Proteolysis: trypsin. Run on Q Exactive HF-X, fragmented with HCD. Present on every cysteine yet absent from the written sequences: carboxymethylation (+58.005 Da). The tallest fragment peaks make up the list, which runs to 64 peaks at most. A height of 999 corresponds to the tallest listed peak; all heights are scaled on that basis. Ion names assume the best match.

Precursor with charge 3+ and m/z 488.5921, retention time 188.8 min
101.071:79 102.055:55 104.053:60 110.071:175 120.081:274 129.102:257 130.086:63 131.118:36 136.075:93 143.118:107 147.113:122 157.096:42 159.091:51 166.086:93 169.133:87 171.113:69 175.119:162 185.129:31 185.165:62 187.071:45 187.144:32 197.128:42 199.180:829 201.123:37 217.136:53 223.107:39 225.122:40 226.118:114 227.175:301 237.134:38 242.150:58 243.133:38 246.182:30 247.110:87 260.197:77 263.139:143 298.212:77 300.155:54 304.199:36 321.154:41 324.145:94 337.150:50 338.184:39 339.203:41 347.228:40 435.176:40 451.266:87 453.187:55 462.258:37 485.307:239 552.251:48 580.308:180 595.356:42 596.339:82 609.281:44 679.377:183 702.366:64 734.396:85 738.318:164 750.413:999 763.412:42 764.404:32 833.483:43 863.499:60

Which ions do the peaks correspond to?
m/z 129.102: y1-H2O
m/z 485.307: y4
m/z 110.071: H immonium
m/z 738.318: b6
m/z 147.113: y1
m/z 324.145: b2
m/z 596.339: y5-NH3
m/z 101.071: Q immonium
m/z 260.197: y2
m/z 130.086: y1-NH3
m/z 102.055: E immonium
m/z 453.187: b3
m/z 159.091: W immonium
m/z 552.251: b4
m/z 609.281: b5
m/z 435.176: b3-H2O

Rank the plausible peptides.
HWEVGEIQPQLK
Conf.: confident

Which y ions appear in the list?
y1, y2 and y4.

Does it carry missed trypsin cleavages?
Missed sites: 0.